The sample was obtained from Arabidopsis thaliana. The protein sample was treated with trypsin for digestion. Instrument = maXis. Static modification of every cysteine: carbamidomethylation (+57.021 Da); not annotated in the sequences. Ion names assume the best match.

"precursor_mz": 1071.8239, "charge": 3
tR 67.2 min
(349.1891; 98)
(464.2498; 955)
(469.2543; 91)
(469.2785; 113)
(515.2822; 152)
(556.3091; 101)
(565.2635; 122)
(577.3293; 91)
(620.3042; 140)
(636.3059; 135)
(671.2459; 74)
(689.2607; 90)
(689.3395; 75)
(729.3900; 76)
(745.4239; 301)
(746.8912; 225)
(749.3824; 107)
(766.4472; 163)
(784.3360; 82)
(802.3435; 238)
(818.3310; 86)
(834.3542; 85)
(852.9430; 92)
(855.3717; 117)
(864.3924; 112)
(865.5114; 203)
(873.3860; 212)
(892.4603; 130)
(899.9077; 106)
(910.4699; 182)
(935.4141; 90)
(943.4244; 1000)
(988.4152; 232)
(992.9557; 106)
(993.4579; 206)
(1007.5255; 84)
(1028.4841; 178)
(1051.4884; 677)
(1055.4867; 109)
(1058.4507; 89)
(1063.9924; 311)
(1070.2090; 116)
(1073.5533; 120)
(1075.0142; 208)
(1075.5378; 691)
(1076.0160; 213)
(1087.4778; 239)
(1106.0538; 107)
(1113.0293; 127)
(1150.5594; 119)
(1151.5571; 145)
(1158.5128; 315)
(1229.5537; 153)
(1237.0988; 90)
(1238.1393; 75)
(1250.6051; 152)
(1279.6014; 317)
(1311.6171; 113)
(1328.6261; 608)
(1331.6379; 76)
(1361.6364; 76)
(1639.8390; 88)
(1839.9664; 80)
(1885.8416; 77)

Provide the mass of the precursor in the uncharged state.
Take the m/z, subtract 1.00728, multiply what remains by 3, and you get 3212.450 Da.

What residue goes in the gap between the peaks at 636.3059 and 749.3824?
The residue matching the gap of 113.0765 is leucine or isoleucine (L/I), residue mass 113.0841.

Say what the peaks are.
y(5) 565.2635, y(6) 636.3059, b(6)-H2O 671.2459, b(6) 689.2607, y(7) 749.3824, b(7)-H2O 784.3360, b(7) 802.3435, b(8)-H2O 855.3717, y(16)++ 864.3924, b(8) 873.3860, y(17)++ 899.9077, y(18)++ 943.4244, b(9) 988.4152, y(19)++ 992.9557, y(19)++ M+1 993.4579, y(20)++ 1028.4841, y(10) 1051.4884, y(21)-NH3++ 1055.4867, y(21)++ 1063.9924, b(10) 1087.4778, y(11) 1150.5594, y(11) M+1 1151.5571, b(11) 1158.5128, b(12) 1229.5537, y(12) 1279.6014, b(13) 1328.6261, y(18) 1885.8416

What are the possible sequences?
EVEDSELADVAAVSAGNNYEVGNMIAEAM[Oxidation]AK 0.95

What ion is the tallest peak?
The peak at m/z 943.4244 is y(18)++: the last 18 residues (SAGNNYEVGNMIAEAMAK), charge 2+.

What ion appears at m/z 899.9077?
The annotation at m/z 899.9077 is y(17)++, which stands for the last 17 residues (AGNNYEVGNMIAEAMAK), charge 2+.

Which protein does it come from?
Chaperonin 60 subunit beta 3, chloroplastic (CPN60B3, C0Z361), residues 188 to 218 (shared; other genes: 3).

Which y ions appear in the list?
y5, y6, y7, y10, y11, y12, y16, y17, y18, y19, y20 and y21.